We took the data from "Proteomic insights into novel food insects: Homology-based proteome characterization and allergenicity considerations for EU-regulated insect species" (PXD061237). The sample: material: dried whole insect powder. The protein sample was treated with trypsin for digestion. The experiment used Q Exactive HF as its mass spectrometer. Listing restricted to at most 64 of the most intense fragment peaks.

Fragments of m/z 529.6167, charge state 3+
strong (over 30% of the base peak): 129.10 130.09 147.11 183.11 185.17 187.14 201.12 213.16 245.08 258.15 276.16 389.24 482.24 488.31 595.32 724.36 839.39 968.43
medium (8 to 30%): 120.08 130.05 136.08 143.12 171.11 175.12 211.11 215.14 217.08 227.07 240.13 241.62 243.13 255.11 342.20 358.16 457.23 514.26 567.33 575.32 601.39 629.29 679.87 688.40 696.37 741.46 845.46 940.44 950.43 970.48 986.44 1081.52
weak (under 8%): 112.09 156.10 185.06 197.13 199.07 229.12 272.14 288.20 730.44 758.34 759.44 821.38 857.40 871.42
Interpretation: EVDRLEDELVIEK
Reliability: about even, 50%
Not ruled out: EVDRLEDELVLEK - about even, 50%
The sequence fits with Ile and with Leu.
Observed mass: 1585.828 Da
Annotated peaks, taking the likeliest candidate: 112.09 [Imm-R-NH3] | 129.10 [y1-H2O] | 130.09 [y1-NH3] | 147.11 [y1] | 185.17 [int(LV-CO)] | 201.12 [a2] | 211.11 [b2-H2O] | 213.16 [int(LV)] | 215.14 [int(LE-CO)] | 217.08 [int(ED-CO)] | 227.07 [int(ED-H2O)] | 229.12 [b2] | 241.62 [b4-H2O^2] | 243.13 [int(LE)] | 245.08 [int(ED)] | 258.15 [y2-H2O] | 272.14 [int(DR)] | 276.16 [y2] | 342.20 [int(ELV)] | 358.16 [int(LED)] | 389.24 [y3] | 457.23 [int(DELV)] | 482.24 [b4-H2O] | 488.31 [y4] | 514.26 [int(DRLE)] | 595.32 [b5-H2O] | 601.39 [y5] | 679.87 [y11^2] | 724.36 [b6-H2O] | 730.44 [y6] | 839.39 [b7-H2O] | 845.46 [y7] | 857.40 [b7] | 968.43 [b8-H2O] | 986.44 [b8] | 1081.52 [b9-H2O]